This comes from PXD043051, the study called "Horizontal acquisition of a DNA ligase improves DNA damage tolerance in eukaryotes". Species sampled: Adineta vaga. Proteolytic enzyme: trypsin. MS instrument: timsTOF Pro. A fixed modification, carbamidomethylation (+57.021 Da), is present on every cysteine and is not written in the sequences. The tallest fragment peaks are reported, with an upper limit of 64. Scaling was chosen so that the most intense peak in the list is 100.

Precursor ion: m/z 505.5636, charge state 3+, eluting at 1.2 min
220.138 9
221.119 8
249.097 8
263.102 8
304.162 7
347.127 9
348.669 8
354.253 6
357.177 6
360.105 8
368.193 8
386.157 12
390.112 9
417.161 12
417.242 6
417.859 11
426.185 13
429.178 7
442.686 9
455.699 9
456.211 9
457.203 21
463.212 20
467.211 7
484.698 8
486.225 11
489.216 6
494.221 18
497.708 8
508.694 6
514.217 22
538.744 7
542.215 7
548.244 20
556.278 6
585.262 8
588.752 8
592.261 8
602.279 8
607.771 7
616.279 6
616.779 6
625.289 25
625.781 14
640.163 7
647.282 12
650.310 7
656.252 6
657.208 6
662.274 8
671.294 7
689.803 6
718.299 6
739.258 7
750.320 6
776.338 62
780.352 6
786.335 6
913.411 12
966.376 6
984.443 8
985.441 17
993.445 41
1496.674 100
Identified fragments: 304.16 y2, 417.24 y3, 776.34 y6, 913.41 y7, 457.20 y7 2+, 984.44 y8, 625.29 y10 2+, 602.28 b5, 548.24 y9-NH3 2+, 616.28 y10-H2O 2+, 616.78 y10-NH3 2+, 249.10 b2-NH3, 386.16 b3-NH3, 514.22 b4-NH3, 585.26 b5-NH3, 426.19 b7-NH3 2+, 966.38 b8-NH3, 662.27 b11-NH3 2+, 360.11 int EDD
First choice: QHHQAHEDDIER 99%
Chemical formula: C61H91N23O23
Theoretical neutral mass: 1513.6658 Da
Matched intensity: 35%
Bond coverage: 6 of 11
Measured neutral mass: 1513.669 Da
Residues whose order the peaks leave open: Q1-H2, H3-Q4, E7-D9, E11-R12